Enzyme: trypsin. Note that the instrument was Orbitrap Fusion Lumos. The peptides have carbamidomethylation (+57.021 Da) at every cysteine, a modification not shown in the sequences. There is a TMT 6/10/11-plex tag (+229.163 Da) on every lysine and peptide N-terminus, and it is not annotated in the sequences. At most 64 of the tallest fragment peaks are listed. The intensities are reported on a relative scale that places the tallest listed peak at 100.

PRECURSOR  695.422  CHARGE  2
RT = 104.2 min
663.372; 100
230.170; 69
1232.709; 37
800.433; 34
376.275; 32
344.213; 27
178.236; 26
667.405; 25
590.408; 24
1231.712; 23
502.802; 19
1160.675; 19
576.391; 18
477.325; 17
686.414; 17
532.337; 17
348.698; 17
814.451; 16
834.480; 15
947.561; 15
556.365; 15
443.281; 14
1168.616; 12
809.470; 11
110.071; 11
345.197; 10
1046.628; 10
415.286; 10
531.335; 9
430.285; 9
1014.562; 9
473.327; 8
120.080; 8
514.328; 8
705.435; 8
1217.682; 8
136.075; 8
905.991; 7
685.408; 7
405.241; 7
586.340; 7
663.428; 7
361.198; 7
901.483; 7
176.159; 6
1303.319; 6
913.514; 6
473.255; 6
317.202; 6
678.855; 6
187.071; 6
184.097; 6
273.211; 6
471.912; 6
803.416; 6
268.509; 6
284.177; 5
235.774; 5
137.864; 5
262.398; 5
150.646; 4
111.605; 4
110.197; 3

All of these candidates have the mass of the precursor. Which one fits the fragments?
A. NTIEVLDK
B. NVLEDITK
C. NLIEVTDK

(B)
Matched fragment ions of the b and y series: 4 for A, 14 for B and 4 for C.

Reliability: 0.99
Fragment assignments: 376.275 is y1; 477.325 is y2; 590.408 is y3; 705.435 is y4; 834.480 is y5; 947.561 is y6; 1046.628 is y7; 344.213 is b1; 443.281 is b2; 556.365 is b3; 685.408 is b4; 800.433 is b5; 913.514 is b6; 1014.562 is b7; 415.286 is a2; 686.414 is precursor-H2O^2; 230.170 is tag ion